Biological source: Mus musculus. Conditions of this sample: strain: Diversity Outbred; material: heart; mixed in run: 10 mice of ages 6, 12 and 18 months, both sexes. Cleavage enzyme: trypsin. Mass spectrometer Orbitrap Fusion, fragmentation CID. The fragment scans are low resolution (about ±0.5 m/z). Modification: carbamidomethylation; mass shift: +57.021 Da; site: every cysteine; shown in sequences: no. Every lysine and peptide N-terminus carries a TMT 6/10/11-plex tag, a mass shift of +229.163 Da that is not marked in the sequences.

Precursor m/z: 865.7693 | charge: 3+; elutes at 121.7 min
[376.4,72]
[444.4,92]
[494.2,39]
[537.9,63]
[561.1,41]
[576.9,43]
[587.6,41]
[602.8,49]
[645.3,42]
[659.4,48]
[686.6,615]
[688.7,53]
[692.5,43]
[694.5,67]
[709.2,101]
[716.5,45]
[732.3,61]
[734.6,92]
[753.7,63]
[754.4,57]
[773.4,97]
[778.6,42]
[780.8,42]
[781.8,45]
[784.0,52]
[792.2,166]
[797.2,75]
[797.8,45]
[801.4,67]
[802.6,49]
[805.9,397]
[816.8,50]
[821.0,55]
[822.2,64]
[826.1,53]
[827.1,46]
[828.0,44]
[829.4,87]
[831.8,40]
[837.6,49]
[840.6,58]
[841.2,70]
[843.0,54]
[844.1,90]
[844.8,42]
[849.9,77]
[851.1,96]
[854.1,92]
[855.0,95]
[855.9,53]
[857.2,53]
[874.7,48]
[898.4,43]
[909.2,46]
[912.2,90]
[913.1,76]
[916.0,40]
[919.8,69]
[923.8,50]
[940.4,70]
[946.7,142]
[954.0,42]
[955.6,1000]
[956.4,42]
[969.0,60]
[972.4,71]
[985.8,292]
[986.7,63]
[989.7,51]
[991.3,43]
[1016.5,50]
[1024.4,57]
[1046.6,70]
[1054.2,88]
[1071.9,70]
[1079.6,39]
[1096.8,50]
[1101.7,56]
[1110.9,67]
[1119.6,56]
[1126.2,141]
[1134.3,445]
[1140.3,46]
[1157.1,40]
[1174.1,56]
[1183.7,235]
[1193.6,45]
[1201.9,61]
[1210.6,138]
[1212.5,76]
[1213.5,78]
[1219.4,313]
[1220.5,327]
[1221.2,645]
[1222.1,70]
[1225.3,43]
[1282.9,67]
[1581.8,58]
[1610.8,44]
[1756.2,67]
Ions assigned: y1 +K at 376.4, y3 +FY at 686.6, y4 +D at 801.4, y6 +PS at 985.8, y10^2+ at 734.6, y13^2+ +GVG at 841.2, y15^2+ +AA at 912.2, y16^2+ +N at 969.0, y18^2+ +AV at 1054.2, y19^2+ +C at 1134.3, b4 at 659.4, b5 +N at 773.4, b8 +AAG at 972.4, b14 at 1610.8, b14^2+ at 805.9, b17^2+ +PSD at 955.6, b17-H2O^2+ at 946.7, y6 13C at 986.7
Putative peptide: VCAVNAAGVGPFSEPSDFYK with a sodium ion in place of a proton (+21.982 Da) (unlocalised)
ID confidence: fairly confident, 90%
Species: Mus musculus
Neutral mass: 2594.286 Da